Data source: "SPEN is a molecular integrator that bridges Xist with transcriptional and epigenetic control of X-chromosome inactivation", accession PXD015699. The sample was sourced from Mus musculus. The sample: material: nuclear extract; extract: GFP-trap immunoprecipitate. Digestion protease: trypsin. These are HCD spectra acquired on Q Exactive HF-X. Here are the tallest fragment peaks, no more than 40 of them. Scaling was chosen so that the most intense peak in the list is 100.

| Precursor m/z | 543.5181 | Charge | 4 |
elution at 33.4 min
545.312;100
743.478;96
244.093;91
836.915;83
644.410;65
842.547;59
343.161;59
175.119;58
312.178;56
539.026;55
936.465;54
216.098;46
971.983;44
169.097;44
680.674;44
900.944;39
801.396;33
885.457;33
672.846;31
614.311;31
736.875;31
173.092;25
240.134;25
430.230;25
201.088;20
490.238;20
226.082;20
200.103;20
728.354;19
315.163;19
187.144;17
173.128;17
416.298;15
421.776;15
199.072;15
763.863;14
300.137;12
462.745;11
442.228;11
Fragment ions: 672.85 (y11(2+)), 736.88 (y12(2+)), 801.40 (y13(2+)), 836.92 (y14(2+)), 900.94 (y15(2+)), 936.47 (y16(2+)), 971.98 (y17(2+)), 680.67 (y18(3+)), 300.14 (b3), 240.13 (PAA internal), 442.23 (AEQL internal)
Peptide: MPAAQAEQLAANRREEEEK (confidence 90%)
Chemical formula: C88H147N29O33S
Theoretical neutral mass: 2170.0437 Da
Explained intensity: 28%
Species: Mus musculus
Precursor neutral mass: 2170.043 Da
Stretches of unproven order: L9-K19